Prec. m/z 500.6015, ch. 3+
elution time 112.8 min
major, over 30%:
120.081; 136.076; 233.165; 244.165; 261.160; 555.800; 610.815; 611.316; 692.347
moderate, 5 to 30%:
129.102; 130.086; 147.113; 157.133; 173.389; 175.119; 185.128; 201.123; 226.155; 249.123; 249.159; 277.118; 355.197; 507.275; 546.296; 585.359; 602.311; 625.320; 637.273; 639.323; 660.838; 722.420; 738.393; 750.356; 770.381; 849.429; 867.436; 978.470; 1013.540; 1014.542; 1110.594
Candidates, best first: {"IFEPSGFHLVEPK": "99%"}
Modifications: none
Mass error: +0.4 ppm
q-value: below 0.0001
Observed mass: 1498.783 Da
Identified fragments: immonium F = 120.08; y1-H2O = 129.10; y1-NH3 = 130.09; y1 = 147.11; y2-H2O = 226.16; a2 = 233.17; y2 = 244.17; internal FE-CO = 249.12; b2 = 261.16; internal FE = 277.12; y3-H2O = 355.20; y9^2+ = 507.28; y10^2+ = 555.80; y5 = 585.36; y11-H2O^2+ = 611.32; internal PSGFHL = 639.32; y6 = 722.42; y9 = 1013.54; y9 iso1 = 1014.54; y10 = 1110.59

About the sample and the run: Experimental condition: organism: human gut microbiota; material: fecal microbes (stool). Digestion: trypsin. How were the spectra acquired? On Orbitrap Fusion, using HCD.